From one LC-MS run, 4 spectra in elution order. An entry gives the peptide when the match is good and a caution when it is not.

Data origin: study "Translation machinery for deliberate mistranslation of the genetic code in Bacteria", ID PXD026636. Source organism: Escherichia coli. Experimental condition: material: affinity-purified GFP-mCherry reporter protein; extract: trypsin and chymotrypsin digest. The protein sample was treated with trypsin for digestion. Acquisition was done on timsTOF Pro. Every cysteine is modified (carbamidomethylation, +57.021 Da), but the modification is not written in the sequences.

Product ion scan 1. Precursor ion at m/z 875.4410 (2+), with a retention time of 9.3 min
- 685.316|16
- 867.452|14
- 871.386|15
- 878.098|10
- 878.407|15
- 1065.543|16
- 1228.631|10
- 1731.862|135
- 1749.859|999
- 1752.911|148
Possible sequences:
- ETYKYADMLAMSAKK	0.60
- none of these	0.40
Measured neutral mass: 1748.867 Da
Assigned peaks:
mz,ion
685.316,b5
871.386,b7
1065.543,y10
1228.631,y11
1749.859,precursor

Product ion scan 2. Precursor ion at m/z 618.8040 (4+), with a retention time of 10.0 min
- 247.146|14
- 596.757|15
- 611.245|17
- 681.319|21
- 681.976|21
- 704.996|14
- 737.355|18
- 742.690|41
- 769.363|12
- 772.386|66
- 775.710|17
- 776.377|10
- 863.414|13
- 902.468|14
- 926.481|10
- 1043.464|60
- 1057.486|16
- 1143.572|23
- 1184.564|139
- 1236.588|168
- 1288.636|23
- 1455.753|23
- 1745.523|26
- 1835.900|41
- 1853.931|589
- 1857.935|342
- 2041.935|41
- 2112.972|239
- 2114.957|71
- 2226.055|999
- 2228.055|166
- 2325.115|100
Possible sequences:
- FVIACGSRPYHPTDVDFTHPR	0.90
Formula: C111H162N32O31S; Bond coverage: 6 of 20; Measured neutral mass: 2471.187 Da
Assigned peaks:
mz,ion
247.146,b2
681.319,y17^3
704.996,y18^3
742.690,y19^3
772.386,y6
775.710,y20^3
1184.564,y10
1288.636,b11
2041.935,y17
2112.972,y18
2226.055,y19
2325.115,y20

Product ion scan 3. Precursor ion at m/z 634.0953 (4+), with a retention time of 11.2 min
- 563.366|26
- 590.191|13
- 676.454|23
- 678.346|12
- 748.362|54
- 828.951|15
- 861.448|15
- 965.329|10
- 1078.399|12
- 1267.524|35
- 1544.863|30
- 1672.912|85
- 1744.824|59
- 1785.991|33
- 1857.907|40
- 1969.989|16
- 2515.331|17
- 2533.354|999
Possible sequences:
- RYEGEIIQSDRPGENILLFKR	0.90
Formula: C112H181N33O34; Bond coverage: 6 of 20; Measured neutral mass: 2532.352 Da
Assigned peaks:
mz,ion
563.366,y4
676.454,y5
748.362,b6
861.448,b7
1544.863,y13
1672.912,y14
1744.824,b15
1785.991,y15
1857.907,b16
2533.354,precursor

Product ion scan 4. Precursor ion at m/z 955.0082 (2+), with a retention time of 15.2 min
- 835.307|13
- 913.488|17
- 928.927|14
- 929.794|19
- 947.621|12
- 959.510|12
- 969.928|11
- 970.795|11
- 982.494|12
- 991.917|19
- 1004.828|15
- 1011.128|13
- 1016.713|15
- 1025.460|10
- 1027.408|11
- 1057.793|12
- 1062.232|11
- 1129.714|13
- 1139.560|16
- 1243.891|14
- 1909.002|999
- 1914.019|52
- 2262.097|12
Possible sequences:
- TTLVDKLLQQSGTFDSR	0.60
- none of these	0.40
Measured neutral mass: 1908.002 Da
Assigned peaks:
mz,ion
1025.460,y9
1909.002,precursor